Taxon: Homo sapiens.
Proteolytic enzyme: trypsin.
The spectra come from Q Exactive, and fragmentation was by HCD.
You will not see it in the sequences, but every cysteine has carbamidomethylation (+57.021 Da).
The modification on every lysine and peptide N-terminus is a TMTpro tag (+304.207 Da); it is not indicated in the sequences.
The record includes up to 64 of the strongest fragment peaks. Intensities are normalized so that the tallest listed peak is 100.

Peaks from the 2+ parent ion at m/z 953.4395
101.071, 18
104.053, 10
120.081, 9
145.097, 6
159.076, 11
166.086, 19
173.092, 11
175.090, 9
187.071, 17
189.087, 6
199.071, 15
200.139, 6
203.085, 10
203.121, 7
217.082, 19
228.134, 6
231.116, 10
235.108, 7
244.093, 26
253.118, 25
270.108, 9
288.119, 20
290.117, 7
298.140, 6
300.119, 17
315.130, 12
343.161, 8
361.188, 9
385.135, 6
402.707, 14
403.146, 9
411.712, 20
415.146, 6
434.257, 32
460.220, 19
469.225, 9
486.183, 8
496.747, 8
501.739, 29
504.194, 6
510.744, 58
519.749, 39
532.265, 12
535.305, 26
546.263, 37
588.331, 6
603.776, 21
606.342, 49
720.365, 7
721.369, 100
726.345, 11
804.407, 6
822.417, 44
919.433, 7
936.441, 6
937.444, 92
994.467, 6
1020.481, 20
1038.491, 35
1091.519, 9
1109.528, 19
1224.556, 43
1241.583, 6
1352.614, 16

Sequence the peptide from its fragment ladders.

For precursor m/z 953.4395 and charge 2+: neutral mass 1904.864 Da.

The b series goes from the N-terminus, and its starting value is a proton (1.007):
b1 434.257: +433.250 = E with the terminal +304.21
b2 535.305: +101.048 = T
b3 606.342: +71.037 = A
b4 721.369: +115.027 = D
b5 822.417: +101.048 = T
b6 937.444: +115.027 = D
b7 1038.491: +101.047 = T
b8 1109.528: +71.037 = A
b9 1224.556: +115.028 = D
b10 1352.614: +128.058 = Q
From the last b ion to the whole peptide (MH+, less water): 535.25 = a gap, left open

These steps get as far as ETADTDTADQ[535.25], leaving the gaps open.

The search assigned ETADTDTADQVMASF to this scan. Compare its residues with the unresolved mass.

VMASF weighs 535.246, for the gap of 535.25.
Peptide mass: 1904.863 Da (calculated).

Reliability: high
Interpreted peaks:
mz,ion
101.071,immonium Q
104.053,immonium M
120.081,immonium F
145.097,internal TA-CO
159.076,internal AS
166.086,y1
173.092,internal TA
175.090,internal MA-CO
187.071,internal AD
189.087,internal DT-CO
199.071,internal DT-H2O
200.139,internal QV-CO
203.085,internal MA
203.121,internal VM-CO
217.082,internal DT
228.134,internal QV
231.116,internal VM
235.108,y2-H2O
244.093,internal DQ
253.118,y2
270.108,internal TAD-H2O
288.119,internal TAD
290.117,internal MAS
315.130,internal ADQ
343.161,internal DQV
403.146,internal ADTD
434.257,b1
535.305,b2
588.331,b3-H2O
606.342,b3
721.369,b4
804.407,b5-H2O
822.417,b5
919.433,b6-H2O
937.444,b6
1020.481,b7-H2O
1038.491,b7
1091.519,b8-H2O
1109.528,b8
1224.556,b9
1352.614,b10